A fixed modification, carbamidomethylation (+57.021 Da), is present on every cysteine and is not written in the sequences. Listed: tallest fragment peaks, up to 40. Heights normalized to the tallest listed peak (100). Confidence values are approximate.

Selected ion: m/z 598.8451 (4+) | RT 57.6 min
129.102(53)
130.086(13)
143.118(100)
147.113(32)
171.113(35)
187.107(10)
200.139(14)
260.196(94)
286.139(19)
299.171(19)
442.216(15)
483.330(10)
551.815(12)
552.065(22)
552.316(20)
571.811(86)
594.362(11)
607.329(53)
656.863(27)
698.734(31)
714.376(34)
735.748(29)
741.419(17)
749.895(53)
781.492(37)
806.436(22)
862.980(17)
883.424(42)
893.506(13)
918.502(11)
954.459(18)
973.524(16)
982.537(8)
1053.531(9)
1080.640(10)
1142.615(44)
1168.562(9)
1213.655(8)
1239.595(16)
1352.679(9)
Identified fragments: 147.113 is y1 | 260.196 is y2 | 1142.615 is y10 | 571.811 is y10(2+) | 1213.655 is y11 | 607.329 is y11(2+) | 656.863 is y12(2+) | 714.376 is y13(2+) | 749.895 is y14(2+) | 806.436 is y15(2+) | 862.980 is y16(2+) | 698.734 is y20(3+) | 741.419 is y21(3+) | 171.113 is b2 | 299.171 is b3 | 781.492 is b8 | 1080.640 is b11 | 129.102 is y1-H2O | 130.086 is y1-NH3 | 143.118 is a2 | 200.139 is internal-AK | 286.139 is internal-ADV
Match: GIQGLAKLIADVAPSAIRENDIK 99%
Modifications: none
Calculated mass: 2391.3486 Da
Error: +1.1 ppm
Matched intensity: 75%
Cleavages seen: 11 of 22
Protein match: Flap endonuclease 1 (FEN1, P39748)
Position in protein: 2-24
Taxon: Homo sapiens
Order not shown by the fragments: G1-I2, G4-K7, P14-D21

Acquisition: Sample: Homo sapiens. The peptides result from digestion with trypsin. Fragment ions were generated by HCD.